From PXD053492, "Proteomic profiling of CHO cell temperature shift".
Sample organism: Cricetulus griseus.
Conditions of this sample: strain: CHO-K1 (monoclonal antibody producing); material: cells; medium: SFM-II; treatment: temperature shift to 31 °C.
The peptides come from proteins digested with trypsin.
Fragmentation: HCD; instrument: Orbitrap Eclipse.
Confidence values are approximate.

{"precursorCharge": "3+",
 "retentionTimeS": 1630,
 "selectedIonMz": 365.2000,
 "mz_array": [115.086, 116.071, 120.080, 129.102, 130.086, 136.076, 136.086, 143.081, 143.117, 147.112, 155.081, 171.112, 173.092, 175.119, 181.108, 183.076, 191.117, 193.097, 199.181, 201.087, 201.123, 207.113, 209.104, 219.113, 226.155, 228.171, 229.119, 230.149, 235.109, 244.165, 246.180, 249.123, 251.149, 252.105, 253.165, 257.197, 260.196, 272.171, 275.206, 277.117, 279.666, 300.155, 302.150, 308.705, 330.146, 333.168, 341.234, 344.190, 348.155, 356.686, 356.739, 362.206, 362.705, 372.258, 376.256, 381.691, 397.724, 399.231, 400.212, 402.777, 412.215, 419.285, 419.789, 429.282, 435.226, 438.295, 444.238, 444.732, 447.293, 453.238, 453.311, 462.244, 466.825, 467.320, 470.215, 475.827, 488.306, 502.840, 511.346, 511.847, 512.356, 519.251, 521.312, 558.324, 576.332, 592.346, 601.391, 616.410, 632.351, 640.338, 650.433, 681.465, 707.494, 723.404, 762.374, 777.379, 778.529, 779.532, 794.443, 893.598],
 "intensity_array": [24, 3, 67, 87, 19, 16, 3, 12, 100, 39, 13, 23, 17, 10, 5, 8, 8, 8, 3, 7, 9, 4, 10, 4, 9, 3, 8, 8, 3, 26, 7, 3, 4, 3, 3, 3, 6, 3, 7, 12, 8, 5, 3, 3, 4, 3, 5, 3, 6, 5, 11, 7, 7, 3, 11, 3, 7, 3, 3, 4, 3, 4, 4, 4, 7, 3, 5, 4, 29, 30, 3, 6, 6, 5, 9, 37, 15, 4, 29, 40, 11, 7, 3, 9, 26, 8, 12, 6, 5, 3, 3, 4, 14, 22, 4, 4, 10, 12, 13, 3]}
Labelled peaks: 147.112 y(1) +K, 275.206 y(2) +K, 376.256 y(3) +T, 447.293 y(4) +A, 576.332 y(5) +E, 723.404 y(6) +F, 362.206 y(6)^2+, 794.443 y(7) +A, 397.724 y(7)^2+, 462.244 y(8)^2+ +E, 171.112 b(2) +AV, 300.155 b(3) +E, 129.102 y(1)-18, 130.086 y(1)-17, 257.197 y(2)-18, 429.282 y(4)-18, 558.324 y(5)-18, 279.666 y(5)-18^2+, 453.238 y(8)-18^2+, 143.117 a(2), 330.146 internal EAF-18, 348.155 internal EAF, 120.080 imm(F)
Leading candidate: AVEAFEATKK (prob. 99%)
Mods: none | Calculated monoisotopic mass: 1092.5815 Da | Share of listed intensity explained: 47% | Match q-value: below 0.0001 | Source protein: Sorbitol dehydrogenase (Sord, G3H0S4) | Location: 331-340 | Protein's organism: Cricetulus griseus | Measured neutral mass: 1092.578 Da | Order taken from the database: A1-V2